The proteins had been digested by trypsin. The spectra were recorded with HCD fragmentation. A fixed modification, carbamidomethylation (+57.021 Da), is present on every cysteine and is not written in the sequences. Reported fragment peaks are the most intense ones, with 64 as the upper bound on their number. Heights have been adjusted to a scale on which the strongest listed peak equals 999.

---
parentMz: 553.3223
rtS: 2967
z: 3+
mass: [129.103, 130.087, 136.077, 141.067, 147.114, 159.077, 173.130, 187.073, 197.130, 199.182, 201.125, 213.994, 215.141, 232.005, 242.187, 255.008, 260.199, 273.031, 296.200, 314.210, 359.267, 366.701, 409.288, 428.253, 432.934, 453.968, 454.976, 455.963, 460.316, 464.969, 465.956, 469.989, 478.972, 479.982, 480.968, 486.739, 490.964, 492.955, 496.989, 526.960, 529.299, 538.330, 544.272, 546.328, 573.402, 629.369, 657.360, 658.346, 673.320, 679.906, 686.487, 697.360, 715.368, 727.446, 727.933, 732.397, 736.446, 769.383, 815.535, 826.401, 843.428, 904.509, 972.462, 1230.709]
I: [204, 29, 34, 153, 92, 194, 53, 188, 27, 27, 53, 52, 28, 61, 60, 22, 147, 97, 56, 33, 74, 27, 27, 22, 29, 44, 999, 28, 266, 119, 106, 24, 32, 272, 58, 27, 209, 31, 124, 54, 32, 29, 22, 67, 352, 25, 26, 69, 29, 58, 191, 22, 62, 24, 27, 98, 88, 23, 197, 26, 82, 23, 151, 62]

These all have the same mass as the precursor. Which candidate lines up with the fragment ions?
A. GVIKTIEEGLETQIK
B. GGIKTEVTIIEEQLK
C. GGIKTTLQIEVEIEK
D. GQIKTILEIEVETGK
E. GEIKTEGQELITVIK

E, peptide GEIKTEGQELITVIK. How many b and y ions does each candidate match? 2 for A, 2 for B, 1 for C, 1 for D and 18 for E.

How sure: high
Peaks accounted for: y(1) (147.114), y(2) (260.199), y(3) (359.267), y(4) (460.316), y(5) (573.402), y(6) (686.487), y(7) (815.535), y(11) (1230.709), y(12)²⁺ (679.906), y(13)²⁺ (736.446), b(2) (187.073), b(4) (428.253), b(5) (529.299), b(6) (658.346), b(7) (715.368), b(8) (843.428), b(9) (972.462), b(9)²⁺ (486.739), y(1)-H2O (129.103), y(1)-NH3 (130.087), y(2)-H2O (242.187), y(13)-H2O²⁺ (727.446), y(13)-NH3²⁺ (727.933), b(7)-H2O (697.360), b(8)-NH3 (826.401), a(2) (159.077), internal TV-CO (173.130), internal IT-H2O (197.130), internal TV (201.125), internal IT (215.141), internal ITV-H2O (296.200), internal ITV (314.210)